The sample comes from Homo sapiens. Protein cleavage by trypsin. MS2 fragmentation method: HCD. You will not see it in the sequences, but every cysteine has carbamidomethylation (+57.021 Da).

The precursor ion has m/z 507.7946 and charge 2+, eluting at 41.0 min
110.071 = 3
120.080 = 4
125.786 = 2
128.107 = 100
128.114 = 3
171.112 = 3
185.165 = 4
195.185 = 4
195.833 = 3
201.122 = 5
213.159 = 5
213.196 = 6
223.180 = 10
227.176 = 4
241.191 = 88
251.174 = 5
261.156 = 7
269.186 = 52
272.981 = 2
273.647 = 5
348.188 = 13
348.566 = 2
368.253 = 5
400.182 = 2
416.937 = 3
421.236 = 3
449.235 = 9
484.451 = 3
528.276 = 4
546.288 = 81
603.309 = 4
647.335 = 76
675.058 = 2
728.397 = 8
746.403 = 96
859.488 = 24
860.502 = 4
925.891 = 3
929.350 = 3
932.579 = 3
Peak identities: 261.156 [y3 +GGK], 348.188 [y4 +S], 449.235 [y5 +T], 546.288 [y6 +P], 273.647 [y6(2+)], 647.335 [y7 +T], 746.403 [y8 +V], 859.488 [y9 +L], 269.186 [b2 +[Acetyl]-LL], 368.253 [b3 +V], 528.276 [y6-18], 728.397 [y8-18], 251.174 [b2-18], 128.107 [a1], 241.191 [a2], 185.165 [internal LV-28], 201.122 [internal VT], 213.159 [internal LV], 400.182 [internal PTSGG]
Peptide call: [Acetyl]-LLVTPTSGGK, near certain, 99%
Mods: acetylation on the N-terminus
Molecular formula: C45H79N11O15
Monoisotopic mass: 1013.5757 Da
Precursor error: -1.0 ppm
Cleavages seen: 7 of 9
From protein: Collagen alpha-1(XIV) chain (COL14A1, Q05707)
Observed mass: 1013.575 Da